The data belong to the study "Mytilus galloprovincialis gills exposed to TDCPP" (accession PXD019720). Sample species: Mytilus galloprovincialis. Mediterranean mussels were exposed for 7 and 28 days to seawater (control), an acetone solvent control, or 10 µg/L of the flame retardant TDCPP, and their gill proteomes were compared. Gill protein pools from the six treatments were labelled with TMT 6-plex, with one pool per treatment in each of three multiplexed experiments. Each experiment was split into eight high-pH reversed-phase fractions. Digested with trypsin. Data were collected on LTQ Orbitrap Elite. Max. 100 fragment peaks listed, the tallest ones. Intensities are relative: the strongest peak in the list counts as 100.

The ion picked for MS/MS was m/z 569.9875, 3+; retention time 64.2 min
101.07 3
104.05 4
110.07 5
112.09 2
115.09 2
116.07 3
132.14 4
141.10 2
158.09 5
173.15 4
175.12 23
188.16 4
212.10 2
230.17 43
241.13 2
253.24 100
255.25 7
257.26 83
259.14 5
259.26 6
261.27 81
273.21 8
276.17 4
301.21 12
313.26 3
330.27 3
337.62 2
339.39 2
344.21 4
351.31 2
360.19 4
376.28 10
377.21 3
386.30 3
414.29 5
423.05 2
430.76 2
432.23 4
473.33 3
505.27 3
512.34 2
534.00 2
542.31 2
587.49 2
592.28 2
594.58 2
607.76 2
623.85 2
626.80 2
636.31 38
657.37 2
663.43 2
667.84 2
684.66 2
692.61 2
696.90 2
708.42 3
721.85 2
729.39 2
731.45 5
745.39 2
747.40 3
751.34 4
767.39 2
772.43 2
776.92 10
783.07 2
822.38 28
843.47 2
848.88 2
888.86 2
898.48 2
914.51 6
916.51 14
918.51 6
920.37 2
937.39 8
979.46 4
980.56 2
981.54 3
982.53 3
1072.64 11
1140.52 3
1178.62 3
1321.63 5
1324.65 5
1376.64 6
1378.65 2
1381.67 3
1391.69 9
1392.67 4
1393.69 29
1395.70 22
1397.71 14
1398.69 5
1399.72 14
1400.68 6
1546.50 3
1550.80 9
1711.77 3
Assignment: (+229.16)-AIK(+229.16)DADMQTTR, probability 0.99
Calculated mass: 1706.9391 Da
Precursor error: +0.9 ppm
Bond coverage: 10 of 10
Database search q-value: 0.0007
Precursor neutral mass: 1706.941 Da
What each peak is:
101.07 Q immonium
104.05 M immonium
112.09 R-NH3 immonium
158.09 y1-NH3
175.12 y1
230.17 whole tag
259.14 y2-NH3
273.21 a1
276.17 y2
301.21 b1
360.19 y3-NH3
377.21 y3
386.30 a2
414.29 b2
432.23 y9 3+
505.27 y4
636.31 y5
657.37 b8-H2O 2+
751.34 y6
822.38 y7
920.37 y8-NH3
937.39 y8
1072.64 b6